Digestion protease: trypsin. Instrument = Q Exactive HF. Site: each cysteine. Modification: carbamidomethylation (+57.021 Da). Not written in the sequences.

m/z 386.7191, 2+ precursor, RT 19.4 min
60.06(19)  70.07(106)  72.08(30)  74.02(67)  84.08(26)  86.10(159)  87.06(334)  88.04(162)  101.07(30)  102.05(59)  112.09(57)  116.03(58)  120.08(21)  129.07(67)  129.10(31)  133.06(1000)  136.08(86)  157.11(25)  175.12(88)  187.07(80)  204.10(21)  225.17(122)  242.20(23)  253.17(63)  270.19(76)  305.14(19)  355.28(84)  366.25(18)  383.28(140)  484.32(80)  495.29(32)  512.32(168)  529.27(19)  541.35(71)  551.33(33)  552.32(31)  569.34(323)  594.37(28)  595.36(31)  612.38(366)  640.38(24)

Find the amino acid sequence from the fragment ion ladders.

The precursor m/z of 386.7191 at charge 2+ translates to a neutral mass of 771.424 Da.

b series (read from the N-terminus; start 1.007, a proton):
b2 270.19: +269.18 = possibly L/I + R
b3 383.28: +113.09 = L/I
b4 512.32: +129.04 = E
b5 569.34: +57.02 = G
b6 640.38: +71.04 = A
MH+ minus water minus the last b ion: 114.04 = N

From these steps alone: [269.18]LEGAN. Mass does not tell L from I, so L stands for either.

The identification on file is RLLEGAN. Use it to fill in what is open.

269.18 = RL (calculated 269.185)
Whole peptide: calculated 771.424 Da, measured 771.424.

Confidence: near certain, 99%
Peak labels: y1 133.06; a6 612.38; immonium N 87.06; b5 569.34; b4 512.32; immonium L/I 86.10; b3 383.28; a3 355.28; a4 484.32; y2-17 187.07; b2 270.19; a5 541.35; int. GA 129.07; b2-17 253.17; immonium E 102.05; y1-17 116.03; immonium R-17 112.09; b5-18 551.33; b4-17 495.29; b5-17 552.32; int. GA-28 101.07; b6 640.38; a2 242.20; y2 204.10